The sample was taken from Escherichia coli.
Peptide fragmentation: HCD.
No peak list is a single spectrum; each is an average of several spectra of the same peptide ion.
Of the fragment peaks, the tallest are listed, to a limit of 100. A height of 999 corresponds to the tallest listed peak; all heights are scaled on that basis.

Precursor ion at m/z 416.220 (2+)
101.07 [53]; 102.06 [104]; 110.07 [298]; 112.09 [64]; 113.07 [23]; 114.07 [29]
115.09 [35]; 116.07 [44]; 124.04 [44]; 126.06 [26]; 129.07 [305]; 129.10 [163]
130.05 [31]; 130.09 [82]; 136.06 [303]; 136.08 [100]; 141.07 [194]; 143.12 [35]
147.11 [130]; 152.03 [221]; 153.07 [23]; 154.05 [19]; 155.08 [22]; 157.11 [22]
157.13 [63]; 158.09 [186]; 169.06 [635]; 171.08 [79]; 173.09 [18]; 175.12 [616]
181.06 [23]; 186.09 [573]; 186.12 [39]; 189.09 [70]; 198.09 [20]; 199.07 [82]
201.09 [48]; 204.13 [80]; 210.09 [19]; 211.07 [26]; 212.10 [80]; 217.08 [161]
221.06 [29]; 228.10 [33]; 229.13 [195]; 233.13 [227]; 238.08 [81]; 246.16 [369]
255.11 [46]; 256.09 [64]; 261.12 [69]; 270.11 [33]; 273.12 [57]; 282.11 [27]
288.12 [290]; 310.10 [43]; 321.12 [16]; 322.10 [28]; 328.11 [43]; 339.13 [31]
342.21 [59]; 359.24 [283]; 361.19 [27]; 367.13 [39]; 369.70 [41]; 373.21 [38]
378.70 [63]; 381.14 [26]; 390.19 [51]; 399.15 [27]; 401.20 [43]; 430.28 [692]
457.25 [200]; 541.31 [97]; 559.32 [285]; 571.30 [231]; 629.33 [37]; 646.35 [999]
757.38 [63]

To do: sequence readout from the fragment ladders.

Taking the precursor at m/z 416.220 with its charge of 2+, we get a neutral mass of 830.425 Da.

The y ladder begins at 19.018 (water plus a proton) and is read from the C-terminus:
y1 175.12: +156.10 = R
y2 246.16: +71.04 = A
y3 359.24: +113.08 = L/I
y4 430.28: +71.04 = A
y5 559.32: +129.04 = E
y6 646.35: +87.03 = S
From the final y ion to the whole peptide (MH+): 185.08 = a gap that fits A + N, or G + Q (order open)

b series read N-terminus first; origin at a proton (1.007):
b2 186.09: +185.08 = a gap that fits A + N, or G + Q (order open)
b3 273.12: +87.03 = S

Putting the steps together: [185.08]SEALAR. This is not a full sequence. L stands for leucine or isoleucine, which have the same mass.

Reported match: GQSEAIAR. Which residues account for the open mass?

185.08 Da is GQ, whose residues add up to 185.080.
The whole peptide comes to 830.425 Da, against 830.425 measured.

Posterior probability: 99%
Fragment assignments:
101.07 imm Q
102.06 imm E
112.09 imm R-NH3
157.11 y1-H2O
158.09 a2
169.06 b2-NH3
173.09 int. EA-CO
175.12 y1
186.09 b2
189.09 int. SE-CO
199.07 int. SE-H2O
201.09 int. EA
217.08 int. SE
229.13 y2-NH3
246.16 y2
255.11 b3-H2O
256.09 b3-NH3
270.11 int. SEA-H2O
273.12 b3
288.12 int. SEA
342.21 y3-NH3
359.24 y3
378.70 y7-H2O²⁺
401.20 int. SEAI
430.28 y4
541.31 y5-H2O
559.32 y5
629.33 y6-NH3
646.35 y6
757.38 y7-NH3